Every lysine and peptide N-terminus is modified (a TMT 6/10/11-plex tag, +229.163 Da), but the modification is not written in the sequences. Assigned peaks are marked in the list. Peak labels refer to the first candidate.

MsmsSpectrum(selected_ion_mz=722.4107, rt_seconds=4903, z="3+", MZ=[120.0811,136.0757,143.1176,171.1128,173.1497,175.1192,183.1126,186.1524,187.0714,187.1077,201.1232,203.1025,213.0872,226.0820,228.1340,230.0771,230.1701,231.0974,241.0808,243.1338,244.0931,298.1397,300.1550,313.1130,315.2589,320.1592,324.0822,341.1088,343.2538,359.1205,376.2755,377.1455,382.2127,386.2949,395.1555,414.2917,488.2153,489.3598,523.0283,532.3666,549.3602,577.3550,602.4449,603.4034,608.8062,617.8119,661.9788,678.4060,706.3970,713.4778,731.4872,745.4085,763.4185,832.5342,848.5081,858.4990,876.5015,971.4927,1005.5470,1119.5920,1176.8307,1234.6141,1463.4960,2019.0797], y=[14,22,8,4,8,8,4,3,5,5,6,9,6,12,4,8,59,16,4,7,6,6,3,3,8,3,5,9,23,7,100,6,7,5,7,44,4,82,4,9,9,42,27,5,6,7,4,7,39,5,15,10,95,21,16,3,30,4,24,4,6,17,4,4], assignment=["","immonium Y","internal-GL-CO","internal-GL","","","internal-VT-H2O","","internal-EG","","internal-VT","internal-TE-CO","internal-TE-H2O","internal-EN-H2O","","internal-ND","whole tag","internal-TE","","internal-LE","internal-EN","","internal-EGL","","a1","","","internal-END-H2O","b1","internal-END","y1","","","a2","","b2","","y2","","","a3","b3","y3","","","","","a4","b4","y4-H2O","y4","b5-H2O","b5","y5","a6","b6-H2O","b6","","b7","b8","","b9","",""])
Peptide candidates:
1. LAYEGLENDVTEILK [confident]
Calculated monoisotopic mass: 2164.2033 Da
Intensity explained: 85%
Protein match: Soyasaponin III rhamnosyltransferase (KIW84_015765, A0A9D5H1C9)
Location: 107-121
Organism: Pisum sativum
Neutral mass: 2164.210 Da
Order not shown by the fragments: none

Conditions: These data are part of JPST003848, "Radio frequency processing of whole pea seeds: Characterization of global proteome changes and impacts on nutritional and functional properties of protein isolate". The biological material was derived from Lathyrus oleraceus subsp. oleraceus. Recorded for this sample: material: seed protein isolate. The sample was digested using trypsin. Fragment spectra were generated by HCD and measured on Q Exactive.